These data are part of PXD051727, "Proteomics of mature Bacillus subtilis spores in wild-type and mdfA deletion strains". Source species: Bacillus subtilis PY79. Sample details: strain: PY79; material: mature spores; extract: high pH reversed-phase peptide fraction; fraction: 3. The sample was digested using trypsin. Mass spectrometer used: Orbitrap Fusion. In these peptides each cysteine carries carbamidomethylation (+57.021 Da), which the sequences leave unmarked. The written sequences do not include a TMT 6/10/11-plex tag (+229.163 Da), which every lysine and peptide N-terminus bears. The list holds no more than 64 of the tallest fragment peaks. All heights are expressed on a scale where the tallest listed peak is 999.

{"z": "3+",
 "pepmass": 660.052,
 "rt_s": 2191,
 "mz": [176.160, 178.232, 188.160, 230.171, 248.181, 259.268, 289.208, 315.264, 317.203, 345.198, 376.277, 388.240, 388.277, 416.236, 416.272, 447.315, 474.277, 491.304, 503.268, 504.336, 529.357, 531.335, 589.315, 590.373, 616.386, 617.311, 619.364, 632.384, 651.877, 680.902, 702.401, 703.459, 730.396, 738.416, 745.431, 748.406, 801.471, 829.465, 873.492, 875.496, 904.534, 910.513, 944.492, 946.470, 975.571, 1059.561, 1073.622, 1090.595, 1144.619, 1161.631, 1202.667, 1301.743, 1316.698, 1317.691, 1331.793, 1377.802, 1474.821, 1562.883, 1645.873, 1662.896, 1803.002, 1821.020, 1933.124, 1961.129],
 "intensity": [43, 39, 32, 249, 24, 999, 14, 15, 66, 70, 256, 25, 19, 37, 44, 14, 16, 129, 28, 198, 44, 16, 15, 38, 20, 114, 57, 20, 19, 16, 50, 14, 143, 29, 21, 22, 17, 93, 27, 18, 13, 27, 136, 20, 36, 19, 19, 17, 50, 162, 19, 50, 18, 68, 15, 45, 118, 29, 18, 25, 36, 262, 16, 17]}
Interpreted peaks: y1 376.277, y2 447.315, y3 504.336, y4 619.364, y5 748.406, y10 1562.883, b1 317.203, b2 416.272, b3 529.357, b4 616.386, b5 745.431, b6 873.492, b9 1474.821, y5-H2O 730.396, a1 289.208, a2 388.277, int(SEQK) 702.401, tag ion 230.171
Leading candidate: SVLSEQKEN(+0.98)GAK
Confidence in the match: secure, 99%
Could also be: none in contention
Formula: C77[13C]12H151N18[15N]3O28 | Share of listed intensity explained: 32% | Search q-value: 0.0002 | Source protein: Aminomethyltransferase (gcvT, P54378) | Observed mass: 1977.134 Da | Residues whose order the peaks leave open: none